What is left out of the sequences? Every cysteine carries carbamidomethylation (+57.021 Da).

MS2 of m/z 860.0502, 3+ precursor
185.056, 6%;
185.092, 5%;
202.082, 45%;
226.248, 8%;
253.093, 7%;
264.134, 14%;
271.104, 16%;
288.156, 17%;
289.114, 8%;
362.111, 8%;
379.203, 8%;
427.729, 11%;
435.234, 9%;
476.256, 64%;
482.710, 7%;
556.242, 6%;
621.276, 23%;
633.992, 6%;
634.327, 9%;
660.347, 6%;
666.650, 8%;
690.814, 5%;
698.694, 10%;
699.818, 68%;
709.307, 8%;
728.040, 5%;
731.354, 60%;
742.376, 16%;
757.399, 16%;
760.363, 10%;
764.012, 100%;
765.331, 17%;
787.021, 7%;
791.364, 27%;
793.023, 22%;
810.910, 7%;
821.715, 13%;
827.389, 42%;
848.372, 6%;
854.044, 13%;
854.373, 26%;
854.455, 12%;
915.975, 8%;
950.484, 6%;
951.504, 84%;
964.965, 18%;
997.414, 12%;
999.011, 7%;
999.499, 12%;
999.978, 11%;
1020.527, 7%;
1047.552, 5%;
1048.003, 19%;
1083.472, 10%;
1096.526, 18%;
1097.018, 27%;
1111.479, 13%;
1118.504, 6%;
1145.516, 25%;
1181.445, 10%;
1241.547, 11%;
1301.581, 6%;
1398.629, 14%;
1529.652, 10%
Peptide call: NSSPPS[+79.9663]PLHPAASHS[+79.9663]PPPPQPYR (fairly confident)
Modified residues: phosphorylation on S6 and phosphorylation on S15 | Molecular formula: C108H162N32O38P2 | Precursor error: +3.3 ppm | Share of listed intensity explained: 65% | Backbone bonds with an ion: 10 of 22 | Measured neutral mass: 2577.129 Da | Residues whose order the peaks leave open: N1-S2, P4-S6, P7-H9, P10-H14, P19-Q20, P21-R23
Matched peaks:
764.012	y20 3+
951.504	y8
476.256	y8 2+
202.082	b2
827.389	precursor-H3PO4 3+
1097.018	y20-H3PO4 2+ 13C
791.364	y14 2+
854.373	precursor-NH3 3+
1145.516	y20 2+
793.023	y21 3+
1048.003	y19-H3PO4 2+
964.965	y17 2+
1096.526	y20-H3PO4 2+
765.331	b15-H3PO4 2+
757.399	y6
271.104	b3-H2O
742.376	y14-H3PO4 2+
854.044	precursor-H2O 3+
854.455	y7
997.414	b9
427.729	y7 2+
1529.652	b15-H3PO4
435.234	y3
289.114	b3
379.203	y6 2+
362.111	int PPS[+79.9663]
709.307	int PPS[+79.9663]PLH
915.975	y17-H3PO4 2+
810.910	y15-H3PO4 2+
1020.527	y9-H3PO4
185.056	b2-NH3
1118.504	y9
660.347	y5
185.092	int SP

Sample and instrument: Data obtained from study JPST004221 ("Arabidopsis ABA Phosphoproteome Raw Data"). The sample is from Arabidopsis thaliana. Conditions of this sample: strain: Col-0; genotype: wild type; material: shoot; treatment: abscisic acid (ABA); dose: 50 µM; time: 90 min; extract: phosphopeptide enrichment (HAMMOC). The peptides result from digestion with trypsin. The instrument in this experiment was Q Exactive; ions were fragmented by HCD.